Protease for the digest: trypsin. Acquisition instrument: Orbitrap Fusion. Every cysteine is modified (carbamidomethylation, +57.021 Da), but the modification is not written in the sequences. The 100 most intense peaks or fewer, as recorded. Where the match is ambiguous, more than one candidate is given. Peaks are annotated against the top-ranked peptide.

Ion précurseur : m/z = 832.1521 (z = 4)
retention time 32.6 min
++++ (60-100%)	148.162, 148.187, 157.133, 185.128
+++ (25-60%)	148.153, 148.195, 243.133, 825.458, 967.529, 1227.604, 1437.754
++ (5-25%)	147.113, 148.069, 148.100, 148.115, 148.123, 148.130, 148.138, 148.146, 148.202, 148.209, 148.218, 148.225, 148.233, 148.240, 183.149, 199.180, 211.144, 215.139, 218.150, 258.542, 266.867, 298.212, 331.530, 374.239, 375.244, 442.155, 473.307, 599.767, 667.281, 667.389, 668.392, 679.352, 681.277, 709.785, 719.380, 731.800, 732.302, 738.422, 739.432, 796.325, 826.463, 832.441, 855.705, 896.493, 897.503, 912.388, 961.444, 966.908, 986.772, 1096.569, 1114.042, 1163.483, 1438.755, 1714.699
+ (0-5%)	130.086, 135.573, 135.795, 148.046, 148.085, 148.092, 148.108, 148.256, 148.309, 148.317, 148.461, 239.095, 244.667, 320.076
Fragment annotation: 147.113: y1 +K, 218.150: y2 +A, 374.239: y4 +GV, 473.307: y5 +V, 667.389: y7 +GH, 738.422: y8 +A, 825.458: y9 +S, 896.493: y10 +A, 967.529: y11 +A, 1096.569: y12 +E, 1227.604: y13 +M, 1437.754: y15 +PL, 719.380: y15^2+, 1114.042: y22^2+, 185.128: b2 +AL, 298.212: b3 +L, 130.086: y1-NH3, 157.133: a2, 183.149: internal PL-CO, 211.144: internal PL, 215.139: internal LE-CO, 243.133: internal LE, 375.244: y4 M+1, 668.392: y7 M+1, 739.432: y8 M+1, 826.463: y9 M+1, 897.503: y10 M+1, 1438.755: y15 M+1
Sequence: ALLESGANVEDHNENGHTPLMEAASAGHVGVAK
Match probability: 0.90
Close rivals: n/a
Calculated monoisotopic mass: 3324.5793 Da | Mass error: -0.0 ppm | Intensity explained: 52% | Residues whose order the peaks leave open: A1-L2, E4-D11, H12-T18, P19-L20, G27-H28, G30-V31